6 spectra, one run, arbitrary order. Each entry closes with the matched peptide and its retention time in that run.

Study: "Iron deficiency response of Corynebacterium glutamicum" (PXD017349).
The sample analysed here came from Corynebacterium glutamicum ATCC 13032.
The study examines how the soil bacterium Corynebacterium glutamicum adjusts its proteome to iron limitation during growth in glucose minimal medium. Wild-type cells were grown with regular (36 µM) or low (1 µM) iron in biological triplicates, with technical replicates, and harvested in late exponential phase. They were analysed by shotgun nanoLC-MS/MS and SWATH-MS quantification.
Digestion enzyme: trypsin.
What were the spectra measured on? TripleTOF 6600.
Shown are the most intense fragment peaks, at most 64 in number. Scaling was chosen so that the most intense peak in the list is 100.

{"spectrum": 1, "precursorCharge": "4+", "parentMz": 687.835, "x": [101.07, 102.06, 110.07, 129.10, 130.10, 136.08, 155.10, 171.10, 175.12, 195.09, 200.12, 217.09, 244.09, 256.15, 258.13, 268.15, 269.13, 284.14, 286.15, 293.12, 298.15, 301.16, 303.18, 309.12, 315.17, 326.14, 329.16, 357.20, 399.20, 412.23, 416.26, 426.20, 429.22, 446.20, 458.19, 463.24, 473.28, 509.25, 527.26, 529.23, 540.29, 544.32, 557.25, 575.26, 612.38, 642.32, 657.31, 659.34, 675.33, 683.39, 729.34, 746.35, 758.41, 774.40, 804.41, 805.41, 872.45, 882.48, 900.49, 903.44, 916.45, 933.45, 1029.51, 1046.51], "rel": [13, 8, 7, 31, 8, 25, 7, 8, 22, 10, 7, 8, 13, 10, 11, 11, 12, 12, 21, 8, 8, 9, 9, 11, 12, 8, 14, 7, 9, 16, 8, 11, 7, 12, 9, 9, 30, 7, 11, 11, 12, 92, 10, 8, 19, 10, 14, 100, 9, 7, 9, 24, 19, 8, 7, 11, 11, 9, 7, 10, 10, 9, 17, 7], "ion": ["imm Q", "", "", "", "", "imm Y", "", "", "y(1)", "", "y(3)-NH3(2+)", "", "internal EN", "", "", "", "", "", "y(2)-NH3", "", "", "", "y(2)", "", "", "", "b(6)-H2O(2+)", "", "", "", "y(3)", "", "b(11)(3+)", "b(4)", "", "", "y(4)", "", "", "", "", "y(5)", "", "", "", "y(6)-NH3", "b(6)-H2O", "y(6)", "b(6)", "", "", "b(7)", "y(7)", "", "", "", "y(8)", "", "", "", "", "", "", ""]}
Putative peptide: KADMQTAPWKQAYENNNVDAGIQR (firm, 99%)
tR = 47.4 min

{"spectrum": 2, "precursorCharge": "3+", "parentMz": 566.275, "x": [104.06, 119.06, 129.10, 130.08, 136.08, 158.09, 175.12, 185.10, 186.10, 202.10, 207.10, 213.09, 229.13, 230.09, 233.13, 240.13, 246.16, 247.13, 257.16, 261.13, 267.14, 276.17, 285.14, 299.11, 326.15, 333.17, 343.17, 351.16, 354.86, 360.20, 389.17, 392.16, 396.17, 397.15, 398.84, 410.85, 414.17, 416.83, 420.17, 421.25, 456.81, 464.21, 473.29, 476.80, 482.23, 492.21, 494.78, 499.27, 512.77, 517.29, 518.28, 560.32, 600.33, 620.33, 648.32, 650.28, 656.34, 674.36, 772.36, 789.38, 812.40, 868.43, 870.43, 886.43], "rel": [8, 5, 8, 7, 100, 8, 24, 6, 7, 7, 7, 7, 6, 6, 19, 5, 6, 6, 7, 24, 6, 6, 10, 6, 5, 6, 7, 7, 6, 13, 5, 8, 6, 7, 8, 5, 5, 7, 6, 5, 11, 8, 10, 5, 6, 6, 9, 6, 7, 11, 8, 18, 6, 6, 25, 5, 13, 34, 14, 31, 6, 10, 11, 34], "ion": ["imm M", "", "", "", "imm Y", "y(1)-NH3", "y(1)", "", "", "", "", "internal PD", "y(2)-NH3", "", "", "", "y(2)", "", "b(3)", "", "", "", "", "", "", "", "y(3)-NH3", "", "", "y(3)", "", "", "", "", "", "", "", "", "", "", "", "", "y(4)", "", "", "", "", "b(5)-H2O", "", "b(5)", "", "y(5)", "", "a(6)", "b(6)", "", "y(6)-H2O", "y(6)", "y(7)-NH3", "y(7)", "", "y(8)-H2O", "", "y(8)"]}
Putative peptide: KGAPYMYPDNSLNAR (firm, 99%)
tR = 38.0 min

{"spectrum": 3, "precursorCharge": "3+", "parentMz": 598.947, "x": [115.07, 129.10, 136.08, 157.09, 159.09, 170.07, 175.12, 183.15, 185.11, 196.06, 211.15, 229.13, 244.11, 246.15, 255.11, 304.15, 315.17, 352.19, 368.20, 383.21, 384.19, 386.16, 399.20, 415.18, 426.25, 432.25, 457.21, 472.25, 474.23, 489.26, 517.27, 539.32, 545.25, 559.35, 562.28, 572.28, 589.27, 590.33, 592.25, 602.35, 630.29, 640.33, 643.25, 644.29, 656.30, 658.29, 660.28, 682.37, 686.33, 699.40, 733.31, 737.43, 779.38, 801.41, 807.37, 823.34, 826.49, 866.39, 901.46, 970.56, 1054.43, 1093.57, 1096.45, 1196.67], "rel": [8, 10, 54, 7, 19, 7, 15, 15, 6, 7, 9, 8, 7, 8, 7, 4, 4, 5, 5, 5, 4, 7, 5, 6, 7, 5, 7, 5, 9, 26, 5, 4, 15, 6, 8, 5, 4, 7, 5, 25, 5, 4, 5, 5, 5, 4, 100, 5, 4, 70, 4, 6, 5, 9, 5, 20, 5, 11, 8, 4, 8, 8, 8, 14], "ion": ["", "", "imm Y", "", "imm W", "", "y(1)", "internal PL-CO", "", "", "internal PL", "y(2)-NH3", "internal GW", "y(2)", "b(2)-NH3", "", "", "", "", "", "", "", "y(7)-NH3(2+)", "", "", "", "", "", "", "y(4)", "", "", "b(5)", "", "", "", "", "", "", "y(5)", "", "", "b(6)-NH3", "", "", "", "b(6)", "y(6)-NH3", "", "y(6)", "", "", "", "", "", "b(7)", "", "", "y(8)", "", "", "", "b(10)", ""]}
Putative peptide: DRMAADYASDPLGWAR (firm, 99%)
tR = 66.3 min

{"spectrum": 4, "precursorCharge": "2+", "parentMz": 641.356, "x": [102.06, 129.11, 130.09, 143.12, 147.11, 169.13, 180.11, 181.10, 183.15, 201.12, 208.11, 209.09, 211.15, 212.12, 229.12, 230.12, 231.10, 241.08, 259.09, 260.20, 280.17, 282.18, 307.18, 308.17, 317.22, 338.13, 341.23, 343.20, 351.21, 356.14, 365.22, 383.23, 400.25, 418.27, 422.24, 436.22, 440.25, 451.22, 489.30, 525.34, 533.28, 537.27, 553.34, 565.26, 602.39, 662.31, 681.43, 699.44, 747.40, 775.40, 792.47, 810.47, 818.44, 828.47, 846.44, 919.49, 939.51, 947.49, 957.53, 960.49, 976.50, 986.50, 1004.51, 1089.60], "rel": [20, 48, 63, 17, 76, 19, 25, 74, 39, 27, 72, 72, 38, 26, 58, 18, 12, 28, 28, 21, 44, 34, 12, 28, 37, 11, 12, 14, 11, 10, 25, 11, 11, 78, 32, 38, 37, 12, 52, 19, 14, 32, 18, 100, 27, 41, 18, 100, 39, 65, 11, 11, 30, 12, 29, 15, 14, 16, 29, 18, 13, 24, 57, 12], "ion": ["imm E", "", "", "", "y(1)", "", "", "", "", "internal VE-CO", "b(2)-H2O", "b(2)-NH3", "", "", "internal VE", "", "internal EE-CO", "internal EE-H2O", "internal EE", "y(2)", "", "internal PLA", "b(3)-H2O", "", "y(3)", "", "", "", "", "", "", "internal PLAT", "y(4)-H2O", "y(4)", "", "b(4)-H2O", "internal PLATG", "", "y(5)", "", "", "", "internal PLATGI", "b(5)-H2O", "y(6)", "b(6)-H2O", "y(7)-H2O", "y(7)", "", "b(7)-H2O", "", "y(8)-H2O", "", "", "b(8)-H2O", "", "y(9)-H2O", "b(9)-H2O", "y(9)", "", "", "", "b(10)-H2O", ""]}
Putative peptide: QPVEEPLATGIK (firm, 99%)
tR = 42.8 min

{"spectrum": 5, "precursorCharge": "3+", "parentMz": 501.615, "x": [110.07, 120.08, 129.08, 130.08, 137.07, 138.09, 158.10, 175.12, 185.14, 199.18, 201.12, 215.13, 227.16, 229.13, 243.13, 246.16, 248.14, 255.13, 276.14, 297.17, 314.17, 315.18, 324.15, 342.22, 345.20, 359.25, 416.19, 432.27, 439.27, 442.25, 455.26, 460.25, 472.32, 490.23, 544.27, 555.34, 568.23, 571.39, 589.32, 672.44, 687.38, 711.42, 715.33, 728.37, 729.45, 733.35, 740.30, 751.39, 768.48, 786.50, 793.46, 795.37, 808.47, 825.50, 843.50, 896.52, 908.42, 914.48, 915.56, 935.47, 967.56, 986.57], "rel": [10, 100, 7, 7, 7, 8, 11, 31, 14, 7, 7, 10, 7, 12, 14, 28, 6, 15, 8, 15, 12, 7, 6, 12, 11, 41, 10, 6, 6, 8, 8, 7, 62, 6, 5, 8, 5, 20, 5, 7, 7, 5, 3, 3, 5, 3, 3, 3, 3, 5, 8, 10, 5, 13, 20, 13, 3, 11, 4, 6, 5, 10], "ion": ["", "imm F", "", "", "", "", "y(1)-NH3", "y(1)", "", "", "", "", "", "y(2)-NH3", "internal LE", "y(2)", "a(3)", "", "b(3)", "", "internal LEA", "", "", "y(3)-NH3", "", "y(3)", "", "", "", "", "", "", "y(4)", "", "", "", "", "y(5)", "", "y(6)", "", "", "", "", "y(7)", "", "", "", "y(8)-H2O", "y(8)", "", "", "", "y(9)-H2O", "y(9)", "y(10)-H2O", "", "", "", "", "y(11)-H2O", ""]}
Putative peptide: AGFLEAAGGGTVLLAR (firm, 99%)
tR = 74.2 min

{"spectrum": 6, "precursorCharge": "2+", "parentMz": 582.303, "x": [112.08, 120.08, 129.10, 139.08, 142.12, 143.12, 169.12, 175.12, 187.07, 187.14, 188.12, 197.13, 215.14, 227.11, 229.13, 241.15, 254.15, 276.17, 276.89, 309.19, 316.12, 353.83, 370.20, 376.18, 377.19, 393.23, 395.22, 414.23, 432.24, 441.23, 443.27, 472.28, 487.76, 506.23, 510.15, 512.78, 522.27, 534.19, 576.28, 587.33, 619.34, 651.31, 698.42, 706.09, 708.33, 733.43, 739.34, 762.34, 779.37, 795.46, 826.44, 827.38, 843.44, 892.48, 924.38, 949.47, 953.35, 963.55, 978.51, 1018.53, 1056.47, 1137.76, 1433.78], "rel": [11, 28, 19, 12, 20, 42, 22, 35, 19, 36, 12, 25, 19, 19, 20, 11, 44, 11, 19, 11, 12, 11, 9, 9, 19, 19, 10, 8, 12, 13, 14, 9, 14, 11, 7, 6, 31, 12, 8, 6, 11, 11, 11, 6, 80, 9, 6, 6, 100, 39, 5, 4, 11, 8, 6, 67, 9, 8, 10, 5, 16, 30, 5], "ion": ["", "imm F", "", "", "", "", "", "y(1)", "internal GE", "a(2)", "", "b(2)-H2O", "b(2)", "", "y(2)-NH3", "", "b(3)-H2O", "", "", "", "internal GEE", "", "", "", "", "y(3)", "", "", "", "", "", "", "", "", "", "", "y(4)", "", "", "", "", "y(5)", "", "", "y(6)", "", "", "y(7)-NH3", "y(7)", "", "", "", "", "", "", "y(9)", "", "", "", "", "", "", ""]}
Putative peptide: LTGIAGEEFAR (firm, 99%)
tR = 47.1 min